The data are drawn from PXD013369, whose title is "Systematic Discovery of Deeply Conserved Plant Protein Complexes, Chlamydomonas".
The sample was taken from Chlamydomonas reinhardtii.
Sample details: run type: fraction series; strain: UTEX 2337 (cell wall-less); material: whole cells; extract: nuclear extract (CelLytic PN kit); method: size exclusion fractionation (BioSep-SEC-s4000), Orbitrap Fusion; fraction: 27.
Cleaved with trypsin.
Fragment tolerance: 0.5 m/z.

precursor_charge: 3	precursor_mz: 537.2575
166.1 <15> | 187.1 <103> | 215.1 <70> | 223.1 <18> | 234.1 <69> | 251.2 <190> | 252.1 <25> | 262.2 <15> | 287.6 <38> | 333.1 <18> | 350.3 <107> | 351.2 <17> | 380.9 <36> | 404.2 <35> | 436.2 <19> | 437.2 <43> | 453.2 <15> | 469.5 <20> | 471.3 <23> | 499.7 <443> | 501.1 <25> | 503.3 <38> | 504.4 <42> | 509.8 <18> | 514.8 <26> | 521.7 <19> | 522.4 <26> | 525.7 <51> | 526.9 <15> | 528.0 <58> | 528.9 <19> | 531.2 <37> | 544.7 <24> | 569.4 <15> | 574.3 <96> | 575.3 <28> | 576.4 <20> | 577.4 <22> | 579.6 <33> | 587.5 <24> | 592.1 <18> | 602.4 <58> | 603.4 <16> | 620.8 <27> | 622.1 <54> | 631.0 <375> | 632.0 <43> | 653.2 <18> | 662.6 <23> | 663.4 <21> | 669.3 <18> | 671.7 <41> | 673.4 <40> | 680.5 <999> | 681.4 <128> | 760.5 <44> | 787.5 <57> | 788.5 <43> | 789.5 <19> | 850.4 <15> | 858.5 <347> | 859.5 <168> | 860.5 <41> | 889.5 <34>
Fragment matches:
- 437.2: y3 +MMR
- 574.3: y4 +H
- 673.4: y5 +V
- 760.5: y6 +S
- 889.5: y7 +E
- 602.4: y10++ +DAQ
- 631.0: y11++ +G
- 680.5: y12++ +V
- 499.7: y13+++ +H
- 251.2: b2 +IH
- 350.3: b3 +V
- 522.4: b5 +GD
- 850.4: b8 +AQE
- 587.5: b11++ +SVH
- 351.2: b3 M+1
Putative peptide: IHVGDAQESVHMMR
Reliability: 99%
Alternatives: n/a
Modifications: none
Chemical formula: C66H108N22O21S2
Monoisotopic mass: 1608.7501 Da
Precursor error: +0.4 ppm
Bonds covered: 10 of 13
Organism: Chlamydomonas reinhardtii